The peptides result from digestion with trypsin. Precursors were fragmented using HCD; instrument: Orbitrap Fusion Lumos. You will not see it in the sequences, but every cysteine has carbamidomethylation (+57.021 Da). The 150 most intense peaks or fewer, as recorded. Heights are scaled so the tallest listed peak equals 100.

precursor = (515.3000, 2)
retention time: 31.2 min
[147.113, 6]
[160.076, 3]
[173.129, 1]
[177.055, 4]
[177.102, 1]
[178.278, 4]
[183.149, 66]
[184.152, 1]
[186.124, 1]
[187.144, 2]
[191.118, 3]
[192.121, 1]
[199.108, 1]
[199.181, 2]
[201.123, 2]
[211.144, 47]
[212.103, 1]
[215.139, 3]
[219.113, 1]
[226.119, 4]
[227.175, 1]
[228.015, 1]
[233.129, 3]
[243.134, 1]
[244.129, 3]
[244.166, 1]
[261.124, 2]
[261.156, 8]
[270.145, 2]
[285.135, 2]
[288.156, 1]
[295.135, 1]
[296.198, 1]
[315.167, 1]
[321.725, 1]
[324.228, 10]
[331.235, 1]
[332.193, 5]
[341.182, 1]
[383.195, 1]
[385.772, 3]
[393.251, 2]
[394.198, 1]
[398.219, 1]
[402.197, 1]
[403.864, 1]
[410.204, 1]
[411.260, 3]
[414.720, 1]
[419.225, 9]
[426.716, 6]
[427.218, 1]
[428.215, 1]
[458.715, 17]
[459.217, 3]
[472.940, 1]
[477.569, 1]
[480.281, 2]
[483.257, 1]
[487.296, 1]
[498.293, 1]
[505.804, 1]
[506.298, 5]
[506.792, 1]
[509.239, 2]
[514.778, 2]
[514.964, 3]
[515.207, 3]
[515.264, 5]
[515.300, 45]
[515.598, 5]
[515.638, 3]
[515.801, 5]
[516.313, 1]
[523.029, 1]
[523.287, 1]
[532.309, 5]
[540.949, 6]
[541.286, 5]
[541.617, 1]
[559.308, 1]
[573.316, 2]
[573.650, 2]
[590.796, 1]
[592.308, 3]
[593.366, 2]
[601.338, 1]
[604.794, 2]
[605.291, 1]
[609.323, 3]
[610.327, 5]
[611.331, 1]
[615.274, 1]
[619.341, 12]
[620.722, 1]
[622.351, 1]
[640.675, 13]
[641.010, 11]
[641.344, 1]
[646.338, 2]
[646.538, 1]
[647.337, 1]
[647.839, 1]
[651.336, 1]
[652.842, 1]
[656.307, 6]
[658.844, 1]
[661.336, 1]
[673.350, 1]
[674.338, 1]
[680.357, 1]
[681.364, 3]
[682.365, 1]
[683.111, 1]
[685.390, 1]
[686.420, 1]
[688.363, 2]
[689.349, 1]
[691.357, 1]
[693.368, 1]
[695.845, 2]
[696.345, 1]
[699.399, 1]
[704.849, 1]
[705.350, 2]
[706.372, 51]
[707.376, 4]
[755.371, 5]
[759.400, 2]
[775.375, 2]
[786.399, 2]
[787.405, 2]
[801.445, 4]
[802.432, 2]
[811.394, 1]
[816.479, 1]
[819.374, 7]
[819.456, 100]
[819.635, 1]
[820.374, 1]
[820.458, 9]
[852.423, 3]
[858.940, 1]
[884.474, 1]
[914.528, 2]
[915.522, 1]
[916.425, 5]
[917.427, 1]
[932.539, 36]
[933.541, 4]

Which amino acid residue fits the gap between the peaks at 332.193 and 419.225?
Spacing 87.032 -> serine (S), residue mass 87.032.

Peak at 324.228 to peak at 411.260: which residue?
The step is 87.032; serine (S) has residue mass 87.032 and matches it.

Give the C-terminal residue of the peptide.
Residue: lysine (K).

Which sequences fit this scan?
PLLSSLSANK
Conf.: 99%

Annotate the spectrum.
y1 147.113
y2 261.156
y3 332.193
y4 419.225
y5 532.309
y6 619.341
y7 706.372
y8 819.456
y9 932.539
b2 211.144
b3 324.228
b4 411.260
b5 498.293
y2-NH3 244.129
y3-NH3 315.167
y4-NH3 402.197
y7-H2O 688.363
y7-NH3 689.349
y8-H2O 801.445
y8-NH3 802.432
y9-H2O 914.528
b4-H2O 393.251
b5-H2O 480.281
b6-H2O 593.366
a2 183.149
precursor-H2O 2+ 506.298
precursor-NH3 2+ 506.792
precursor 2+ 515.300
int(LS-CO) 173.129
int(LL-CO) 199.181
int(LS) 201.123
int(LL) 227.175
int(LSS-H2O) 270.145
int(LSS) 288.156
a2 13C 184.152
precursor 2+ 13C 515.801
y7 13C 707.376
y8 13C 820.458
y9 13C 933.541

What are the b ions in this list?
b2, b3, b4 and b5.

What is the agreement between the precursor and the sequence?
The deviation from the calculated m/z of 515.3006 is -1.1 ppm.